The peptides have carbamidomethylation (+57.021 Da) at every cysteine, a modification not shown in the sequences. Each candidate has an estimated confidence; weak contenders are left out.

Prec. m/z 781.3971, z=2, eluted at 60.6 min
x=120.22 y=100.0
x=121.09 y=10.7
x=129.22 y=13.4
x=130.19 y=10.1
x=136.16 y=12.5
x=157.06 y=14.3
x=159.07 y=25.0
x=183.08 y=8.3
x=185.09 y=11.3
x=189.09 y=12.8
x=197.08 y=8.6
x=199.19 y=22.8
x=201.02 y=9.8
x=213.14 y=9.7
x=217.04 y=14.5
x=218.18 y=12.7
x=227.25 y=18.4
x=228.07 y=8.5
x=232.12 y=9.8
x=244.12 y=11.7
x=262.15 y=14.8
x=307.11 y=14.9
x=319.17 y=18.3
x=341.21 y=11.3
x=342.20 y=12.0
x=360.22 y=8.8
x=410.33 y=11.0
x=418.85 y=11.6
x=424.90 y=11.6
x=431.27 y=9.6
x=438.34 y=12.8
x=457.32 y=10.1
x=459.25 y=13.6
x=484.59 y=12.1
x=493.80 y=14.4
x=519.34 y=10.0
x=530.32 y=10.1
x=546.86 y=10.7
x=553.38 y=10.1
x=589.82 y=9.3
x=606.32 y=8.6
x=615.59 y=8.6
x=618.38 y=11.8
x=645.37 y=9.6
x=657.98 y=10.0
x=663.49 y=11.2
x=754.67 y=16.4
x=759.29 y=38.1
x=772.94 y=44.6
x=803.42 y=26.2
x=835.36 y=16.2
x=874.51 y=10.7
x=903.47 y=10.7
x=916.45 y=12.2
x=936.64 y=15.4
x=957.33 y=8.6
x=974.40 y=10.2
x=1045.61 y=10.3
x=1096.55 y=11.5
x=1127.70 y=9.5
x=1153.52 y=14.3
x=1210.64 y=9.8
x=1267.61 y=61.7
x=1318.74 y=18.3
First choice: RSPFSIDQNVWGR (98%)
Modifications: none
Formula: C69H104N22O20
Monoisotopic mass: 1560.7797 Da
Intensity explained: 31%
Bonds covered: 6 of 12
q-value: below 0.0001
Taxon: Mycolicibacterium smegmatis
Observed mass: 1560.780 Da
Fragment ions: 120.22 immonium F | 759.29 y6+ | 803.42 b7+ | 159.07 immonium W | 227.25 b2-NH3+ | 1318.74 y11+ | 157.06 y1-H2O+ | 129.22 a1+ | 244.12 b2+ | 341.21 b3+ | 874.51 y7+ | 1045.61 b9+ | 232.12 y2+

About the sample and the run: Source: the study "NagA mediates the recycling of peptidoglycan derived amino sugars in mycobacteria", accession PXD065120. The analysed material came from Mycolicibacterium smegmatis. Sample details: material: whole cells; medium: Middlebrook 7H9; time: mid-exponential phase (OD600 0.8); genotype: wild type. Digestion was done with trypsin. MS/MS acquired on Orbitrap Fusion. Fragment masses are of low resolution, good to about 0.5 m/z.